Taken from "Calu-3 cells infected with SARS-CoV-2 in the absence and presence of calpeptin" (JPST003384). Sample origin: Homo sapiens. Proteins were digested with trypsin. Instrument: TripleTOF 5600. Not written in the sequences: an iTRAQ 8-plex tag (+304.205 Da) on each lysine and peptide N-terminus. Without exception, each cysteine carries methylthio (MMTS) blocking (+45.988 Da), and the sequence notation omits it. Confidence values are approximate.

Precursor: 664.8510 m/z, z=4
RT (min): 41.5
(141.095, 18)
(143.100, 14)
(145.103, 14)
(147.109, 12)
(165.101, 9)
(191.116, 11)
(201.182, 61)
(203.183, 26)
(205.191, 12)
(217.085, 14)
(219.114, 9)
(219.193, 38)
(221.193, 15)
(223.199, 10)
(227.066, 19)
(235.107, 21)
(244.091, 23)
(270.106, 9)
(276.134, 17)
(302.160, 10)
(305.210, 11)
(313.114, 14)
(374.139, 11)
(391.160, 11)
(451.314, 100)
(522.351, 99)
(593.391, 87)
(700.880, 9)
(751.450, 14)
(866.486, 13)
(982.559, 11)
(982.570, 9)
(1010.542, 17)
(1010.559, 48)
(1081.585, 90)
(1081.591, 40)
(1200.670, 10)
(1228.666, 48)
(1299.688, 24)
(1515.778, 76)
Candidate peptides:
  RLYGSEAFATDFQDSAAAK (99%)
PTMs: only the fixed ones
Molecular formula: C104[13C]14H182N30[15N]2O37
Monoisotopic mass: 2655.3754 Da
Error: -0.2 ppm
Share of listed intensity explained: 60%
Bond coverage: 11 of 18
Source protein: Alpha-1-antichymotrypsin (SERPINA3, P01011)
Protein positions: 159-177
Stretches of unproven order: R1-E6, F12-Q13, S15-A16
Ions assigned:
  451.314 y1
  522.351 y2
  593.391 y3
  751.450 y5
  866.486 y6
  1010.559 b6
  1081.591 b7
  1228.666 b8
  1299.688 b9
  700.880 b10²⁺
  1515.778 b11
  982.559 a6
  1200.670 a8
  191.116 int(AF-CO)
  219.114 int(AF)
  244.091 int(QD)
  276.134 int(FQ)
  391.160 int(DFQ)
  305.210 tag ion